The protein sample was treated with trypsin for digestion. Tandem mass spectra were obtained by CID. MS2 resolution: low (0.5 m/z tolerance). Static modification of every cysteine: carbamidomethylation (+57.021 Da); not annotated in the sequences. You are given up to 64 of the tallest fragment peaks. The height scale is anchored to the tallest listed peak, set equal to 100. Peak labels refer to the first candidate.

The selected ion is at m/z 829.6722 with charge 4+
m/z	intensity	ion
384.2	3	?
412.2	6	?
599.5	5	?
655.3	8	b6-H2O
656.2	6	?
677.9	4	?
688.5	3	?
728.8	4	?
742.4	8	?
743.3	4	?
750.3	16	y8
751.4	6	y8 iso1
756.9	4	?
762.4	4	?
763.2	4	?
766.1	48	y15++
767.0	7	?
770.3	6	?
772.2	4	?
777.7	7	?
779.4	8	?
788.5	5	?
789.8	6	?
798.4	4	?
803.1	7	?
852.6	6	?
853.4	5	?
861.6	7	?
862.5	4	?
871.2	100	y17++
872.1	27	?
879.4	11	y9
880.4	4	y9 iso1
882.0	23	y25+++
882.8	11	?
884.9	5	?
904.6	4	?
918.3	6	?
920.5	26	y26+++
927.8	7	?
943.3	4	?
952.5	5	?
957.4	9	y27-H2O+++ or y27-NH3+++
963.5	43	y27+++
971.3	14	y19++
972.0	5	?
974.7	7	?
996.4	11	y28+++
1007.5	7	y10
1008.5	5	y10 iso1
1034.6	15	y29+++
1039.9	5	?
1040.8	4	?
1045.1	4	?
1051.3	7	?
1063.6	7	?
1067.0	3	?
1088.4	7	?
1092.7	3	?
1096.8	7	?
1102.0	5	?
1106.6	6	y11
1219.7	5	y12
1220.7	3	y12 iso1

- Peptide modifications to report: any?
  No modifications to list.

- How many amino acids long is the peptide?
  Length: 31 residues.

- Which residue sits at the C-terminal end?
  Lysine (K).

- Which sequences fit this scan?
  - QSNVEDSPEKTCSIPIPTIIVKEPSTSSSGK (0.99)

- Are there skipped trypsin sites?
  Cleavage was missed after K10 and K22, for a total of 2.

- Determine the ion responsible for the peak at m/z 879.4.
  Peak m/z 879.4 -> y9: the last 9 residues (EPSTSSSGK), charge 1+.